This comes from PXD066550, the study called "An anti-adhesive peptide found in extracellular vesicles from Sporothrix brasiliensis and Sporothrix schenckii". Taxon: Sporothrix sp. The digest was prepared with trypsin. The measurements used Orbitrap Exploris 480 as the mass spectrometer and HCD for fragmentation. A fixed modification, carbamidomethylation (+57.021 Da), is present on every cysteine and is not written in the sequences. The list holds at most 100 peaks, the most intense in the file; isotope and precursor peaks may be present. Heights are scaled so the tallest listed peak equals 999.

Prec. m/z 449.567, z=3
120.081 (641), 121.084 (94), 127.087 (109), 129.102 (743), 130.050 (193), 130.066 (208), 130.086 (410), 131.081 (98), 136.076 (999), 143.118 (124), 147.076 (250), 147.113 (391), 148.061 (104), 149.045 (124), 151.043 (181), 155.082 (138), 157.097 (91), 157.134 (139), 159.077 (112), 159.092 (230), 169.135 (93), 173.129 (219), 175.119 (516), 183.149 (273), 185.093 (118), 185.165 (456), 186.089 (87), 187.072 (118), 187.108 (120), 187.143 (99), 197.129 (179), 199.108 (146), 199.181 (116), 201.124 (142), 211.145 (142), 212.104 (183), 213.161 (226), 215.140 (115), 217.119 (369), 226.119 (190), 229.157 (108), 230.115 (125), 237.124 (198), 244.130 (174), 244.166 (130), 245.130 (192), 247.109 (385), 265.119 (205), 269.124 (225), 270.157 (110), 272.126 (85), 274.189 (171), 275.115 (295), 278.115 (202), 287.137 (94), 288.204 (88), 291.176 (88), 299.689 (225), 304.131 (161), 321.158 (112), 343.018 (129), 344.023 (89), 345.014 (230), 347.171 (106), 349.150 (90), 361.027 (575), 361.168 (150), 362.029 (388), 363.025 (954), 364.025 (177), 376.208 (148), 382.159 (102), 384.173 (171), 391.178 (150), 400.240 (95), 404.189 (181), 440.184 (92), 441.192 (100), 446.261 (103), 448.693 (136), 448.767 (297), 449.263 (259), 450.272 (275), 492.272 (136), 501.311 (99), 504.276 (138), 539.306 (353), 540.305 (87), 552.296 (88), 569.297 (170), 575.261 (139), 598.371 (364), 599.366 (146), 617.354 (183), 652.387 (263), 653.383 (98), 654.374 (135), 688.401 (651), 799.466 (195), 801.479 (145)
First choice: EYASPFLHQVR
Est. probability: 99%
Close rivals: -
PTMs: none
Protein: ATP-binding cassette transporter snq2 (SNQ2, A0ABP0DCY5)
Measured neutral mass: 1345.679 Da
Matched peaks: 120.081 = Imm-F, 121.084 = Imm-F isotope, 136.076 = Imm-Y, 175.119 = y1, 265.119 = a2, 270.157 = y4(2+), 274.189 = y2, 400.240 = y6(2+), 492.272 = y8(2+), 539.306 = y4, 540.305 = y4 isotope, 652.387 = y5, 799.466 = y6